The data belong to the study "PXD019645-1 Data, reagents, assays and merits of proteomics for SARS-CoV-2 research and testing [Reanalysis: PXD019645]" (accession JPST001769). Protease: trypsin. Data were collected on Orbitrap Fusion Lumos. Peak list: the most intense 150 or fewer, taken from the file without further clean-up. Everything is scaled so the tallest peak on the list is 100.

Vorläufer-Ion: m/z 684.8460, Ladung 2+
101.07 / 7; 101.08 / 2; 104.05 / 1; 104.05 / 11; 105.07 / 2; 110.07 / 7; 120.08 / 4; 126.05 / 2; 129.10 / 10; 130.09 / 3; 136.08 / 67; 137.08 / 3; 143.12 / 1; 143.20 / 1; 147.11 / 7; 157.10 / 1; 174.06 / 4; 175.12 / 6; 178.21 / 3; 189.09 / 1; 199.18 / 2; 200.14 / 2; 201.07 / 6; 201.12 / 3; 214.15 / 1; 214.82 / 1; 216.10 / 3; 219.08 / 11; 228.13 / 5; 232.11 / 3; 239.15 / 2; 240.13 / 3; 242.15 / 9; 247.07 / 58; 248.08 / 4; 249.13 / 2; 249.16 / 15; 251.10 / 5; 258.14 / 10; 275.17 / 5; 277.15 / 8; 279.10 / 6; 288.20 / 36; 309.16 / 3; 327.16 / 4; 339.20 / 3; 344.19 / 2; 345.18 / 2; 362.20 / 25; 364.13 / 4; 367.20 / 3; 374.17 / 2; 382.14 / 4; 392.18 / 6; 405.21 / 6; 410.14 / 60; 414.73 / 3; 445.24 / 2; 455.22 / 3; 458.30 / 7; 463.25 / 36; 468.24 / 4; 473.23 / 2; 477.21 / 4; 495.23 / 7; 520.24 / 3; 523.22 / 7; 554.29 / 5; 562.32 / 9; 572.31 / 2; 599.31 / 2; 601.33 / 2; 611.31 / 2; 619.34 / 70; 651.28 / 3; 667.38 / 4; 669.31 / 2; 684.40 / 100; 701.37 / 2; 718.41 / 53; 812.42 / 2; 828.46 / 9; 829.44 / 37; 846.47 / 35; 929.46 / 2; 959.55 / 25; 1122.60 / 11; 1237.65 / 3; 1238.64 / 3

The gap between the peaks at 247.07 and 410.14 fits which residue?
A gap of 163.07 fits tyrosine (Y), residue mass 163.06.

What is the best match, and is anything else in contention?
{"MDYLQVGVTSQK": "very strong"}

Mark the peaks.
147.11 = y1, 275.17 = y2, 362.20 = y3, 463.25 = y4, 562.32 = y5, 619.34 = y6, 718.41 = y7, 846.47 = y8, 959.55 = y9, 1122.60 = y10, 1237.65 = y11, 247.07 = b2, 410.14 = b3, 523.22 = b4, 651.28 = b5, 129.10 = y1-H2O, 130.09 = y1-NH3, 258.14 = y2-NH3, 344.19 = y3-H2O, 345.18 = y3-NH3, 445.24 = y4-H2O, 601.33 = y6-H2O, 828.46 = y8-H2O, 829.44 = y8-NH3, 414.73 = y8-H2O^2+, 219.08 = a2, 382.14 = a3, 495.23 = a4, 157.10 = VG internal, 189.09 = TS internal, 200.14 = QV-CO internal, 201.12 = VT internal, 214.15 = LQ-CO internal, 216.10 = SQ internal, 228.13 = QV internal, 242.15 = LQ internal, 249.16 = YL-CO internal, 251.10 = DY-CO internal, 277.15 = YL internal, 279.10 = DY internal, 392.18 = DYL internal, 405.21 = YLQ internal, 101.07 = Q immonium, 104.05 = M immonium, 136.08 = Y immonium, 137.08 = Y immonium isotope, 248.08 = b2 isotope

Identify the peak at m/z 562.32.
m/z 562.32 is identified as y5, representing the last 5 residues (VTSQK), charge 1+.

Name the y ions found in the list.
y1, y2, y3, y4, y5, y6, y7, y8, y9, y10 and y11.